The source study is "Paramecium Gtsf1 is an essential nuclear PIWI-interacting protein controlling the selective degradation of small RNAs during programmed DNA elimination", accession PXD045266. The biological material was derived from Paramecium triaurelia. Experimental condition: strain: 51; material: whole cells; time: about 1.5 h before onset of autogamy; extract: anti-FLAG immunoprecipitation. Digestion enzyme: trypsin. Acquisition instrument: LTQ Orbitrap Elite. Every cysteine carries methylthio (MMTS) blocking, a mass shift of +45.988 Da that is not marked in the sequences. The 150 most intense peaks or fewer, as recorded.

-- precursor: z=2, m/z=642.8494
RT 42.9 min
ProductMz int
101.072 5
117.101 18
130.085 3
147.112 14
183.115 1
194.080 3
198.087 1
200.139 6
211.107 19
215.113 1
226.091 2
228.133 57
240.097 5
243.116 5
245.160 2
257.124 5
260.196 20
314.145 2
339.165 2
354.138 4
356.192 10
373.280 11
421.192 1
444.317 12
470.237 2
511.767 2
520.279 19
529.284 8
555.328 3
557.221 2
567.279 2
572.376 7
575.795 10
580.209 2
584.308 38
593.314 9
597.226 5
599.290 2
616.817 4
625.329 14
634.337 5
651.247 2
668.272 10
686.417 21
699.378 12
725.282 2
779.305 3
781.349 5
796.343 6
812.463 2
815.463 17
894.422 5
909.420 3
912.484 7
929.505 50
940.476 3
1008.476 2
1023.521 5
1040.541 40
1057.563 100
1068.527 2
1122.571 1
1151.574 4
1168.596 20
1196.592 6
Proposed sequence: VQQNENQALLK [0.99]
Molecular formula: C54H93N17O19 | Calculated mass: 1283.6834 Da | Precursor mass error: +0.7 ppm | Matched intensity: 76%
Labelled peaks: imm(Q) (101.072), y1-NH3 (130.085), y1 (147.112), a2 (200.139), b2-NH3 (211.107), b2 (228.133), internal QQ (257.124), y2 (260.196), internal NQA (314.145), b3-NH3 (339.165), b3 (356.192), y3 (373.280), y4 (444.317), b4 (470.237), y9-H2O++ (520.279), y9++ (529.284), y5 (572.376), y10-H2O++ (584.308), y10++ (593.314), precursor-NH3++ (634.337), y6 (686.417), y7 (815.463), y8-NH3 (912.484), y8 (929.505), b9-NH3 (1008.476), y9-NH3 (1040.541), y9 (1057.563), y10-NH3 (1168.596)